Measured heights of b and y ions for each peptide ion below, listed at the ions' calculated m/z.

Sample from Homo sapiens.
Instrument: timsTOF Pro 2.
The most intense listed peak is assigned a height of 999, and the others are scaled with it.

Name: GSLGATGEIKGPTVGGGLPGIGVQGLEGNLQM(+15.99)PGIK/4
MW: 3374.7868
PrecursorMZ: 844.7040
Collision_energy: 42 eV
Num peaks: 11
414.271 525 y4
544.273 169 b7
561.307 525 y5
689.365 237 y6
700.864 203 y13++
720.378 779 b17++
776.920 999 b18++
973.514 186 y9
1068.568 203 b12
1268.684 169 b14
1272.662 372 y12

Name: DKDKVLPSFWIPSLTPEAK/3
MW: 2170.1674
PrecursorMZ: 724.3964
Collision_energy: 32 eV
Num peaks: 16
359.156 303 b3
421.735 999 y8++
444.245 123 y4
515.782 221 b9++
545.293 237 y5
586.320 319 b5
608.822 761 b10++
658.377 82 y6
665.364 139 b11++
699.404 401 b6
745.409 483 y7
842.462 524 y8
842.969 393 y15++
955.546 197 y9
1216.636 385 b10
1329.720 82 b11

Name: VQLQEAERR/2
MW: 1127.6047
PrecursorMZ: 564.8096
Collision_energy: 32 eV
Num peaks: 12
228.134 743 b2
331.220 999 y2
341.218 333 b3
460.263 154 y3
469.277 141 b4
531.300 845 y4
598.320 333 b5
660.342 269 y5
669.357 653 b6
788.401 320 y6
901.485 295 y7
954.500 628 b8

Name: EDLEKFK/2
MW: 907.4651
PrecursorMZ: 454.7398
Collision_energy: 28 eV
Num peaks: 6
294.181 414 y2
422.276 393 y3
551.319 999 y4
615.298 266 b5
664.403 266 y5
779.430 308 y6

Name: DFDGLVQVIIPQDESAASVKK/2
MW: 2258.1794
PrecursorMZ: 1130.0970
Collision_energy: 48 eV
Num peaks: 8
548.235 461 b5
647.304 999 b6
987.515 246 b9
1100.599 415 b10
1159.595 569 y11
1272.679 507 y12
1385.763 492 y13
1612.891 215 y15

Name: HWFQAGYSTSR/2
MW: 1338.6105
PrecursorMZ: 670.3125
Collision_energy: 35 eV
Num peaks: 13
324.146 321 b2
363.199 192 y3
450.231 202 y4
471.214 284 b3
599.273 238 b4
613.294 999 y5
670.310 449 b5
670.315 917 y6
727.331 467 b6
741.353 220 y7
869.411 440 y8
1016.480 541 y9
1202.559 238 y10

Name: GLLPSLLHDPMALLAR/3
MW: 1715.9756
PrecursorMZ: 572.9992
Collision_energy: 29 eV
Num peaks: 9
284.197 666 b3
443.744 999 y8++
472.324 433 y4
543.361 599 y5
568.816 333 y10++
674.402 400 y6
717.400 682 y13++
771.455 383 y7
886.482 200 y8

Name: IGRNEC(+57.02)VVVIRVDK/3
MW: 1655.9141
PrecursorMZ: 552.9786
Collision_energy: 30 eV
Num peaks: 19
262.140 209 y2
327.214 95 b3
361.208 95 y3
365.669 913 b6++
414.769 457 y7++
415.203 523 b7++
441.257 219 b4
517.309 485 y4
544.318 457 y9++
570.299 409 b5
630.393 133 y5
648.864 228 b11++
729.462 913 y6
730.330 828 b6
772.422 571 y13++
828.530 999 y7
829.398 590 b7
927.599 114 y8
928.467 209 b8

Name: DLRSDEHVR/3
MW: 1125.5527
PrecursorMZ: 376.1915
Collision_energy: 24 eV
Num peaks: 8
274.187 835 y2
371.678 999 y6++
411.246 328 y3
449.728 403 y7++
472.251 492 b4
540.289 835 y4
587.278 939 b5
716.321 790 b6

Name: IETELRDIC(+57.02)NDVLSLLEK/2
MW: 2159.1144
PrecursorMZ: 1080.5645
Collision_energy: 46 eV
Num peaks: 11
276.155 612 y2
389.239 725 y3
473.224 548 b4
502.324 177 y4
589.356 338 y5
702.440 387 y6
801.508 370 y7
970.520 226 b8
1190.609 354 y10
1303.693 999 y11
1359.621 161 b11

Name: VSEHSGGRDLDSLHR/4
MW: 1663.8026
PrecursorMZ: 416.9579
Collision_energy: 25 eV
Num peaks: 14
312.178 452 y2
425.262 200 y3
453.209 288 b4
463.210 59 b9++
512.294 999 y4
534.781 723 y9++
540.241 65 b5
563.292 629 y10++
577.265 294 b11++
606.808 893 y11++
627.321 194 y5
675.337 423 y12++
740.405 646 y6
855.432 223 y7

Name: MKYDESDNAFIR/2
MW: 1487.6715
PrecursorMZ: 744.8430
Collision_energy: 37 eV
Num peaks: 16
260.143 860 b2
423.206 999 b3
435.271 893 y3
506.309 393 y4
538.233 213 b4
620.352 606 y5
667.276 393 b5
735.378 360 y6
754.308 205 b6
822.410 434 y7
869.335 287 b7
951.453 336 y8
1054.415 369 b9
1066.480 843 y9
1229.543 884 y10
1357.638 188 y11

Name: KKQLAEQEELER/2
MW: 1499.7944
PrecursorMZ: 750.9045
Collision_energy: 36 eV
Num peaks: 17
257.197 155 b2
304.162 352 y2
385.256 676 b3
417.246 746 y3
498.340 718 b4
546.288 155 y4
569.377 141 b5
675.331 183 y5
698.420 197 b6
803.389 310 y6
932.432 324 y7
1003.469 450 y8
1084.563 352 b9
1116.553 788 y9
1197.647 464 b10
1244.612 999 y10
1372.707 141 y11

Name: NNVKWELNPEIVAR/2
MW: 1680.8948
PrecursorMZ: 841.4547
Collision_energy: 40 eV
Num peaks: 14
229.093 794 b2
328.162 669 b3
345.224 401 y3
456.257 259 b4
458.309 196 y4
642.336 633 b5
684.404 660 y6
771.378 294 b6
798.447 392 y7
911.531 366 y8
1040.573 928 y9
1226.653 999 y10
1337.685 196 b11
1354.748 580 y11